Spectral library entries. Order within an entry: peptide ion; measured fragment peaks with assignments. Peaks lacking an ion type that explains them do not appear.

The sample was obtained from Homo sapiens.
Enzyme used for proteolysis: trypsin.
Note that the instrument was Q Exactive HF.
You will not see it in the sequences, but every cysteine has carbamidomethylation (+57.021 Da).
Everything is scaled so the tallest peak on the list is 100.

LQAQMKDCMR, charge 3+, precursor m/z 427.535
- [101.071] 20 Imm-Q
- [104.053] 7 Imm-M
- [158.092] 4 y1-NH3
- [172.108] 7 int(QA-CO)
- [175.119] 37 y1
- [200.103] 62 int(QA)
- [225.123] 21 b2-NH3
- [242.148] 18 b2
- [260.142] 6 int(MK)
- [306.155] 11 y2
- [328.162] 5 int(QAQ)
- [346.647] 6 y5-NH3++
- [355.158] 16 y5++
- [420.676] 16 y6++
- [466.189] 66 y3
- [475.704] 32 y7-H2O++
- [476.197] 66 y7-NH3++
- [520.226] 30 y8++
- [575.251] 32 y9-H2O++
- [575.747] 62 y9-NH3++
- [581.216] 94 y4
- [709.312] 78 y5
- [840.350] 100 y6
- [951.385] 8 y7-NH3
- [968.405] 17 y7
Match probability: 0.99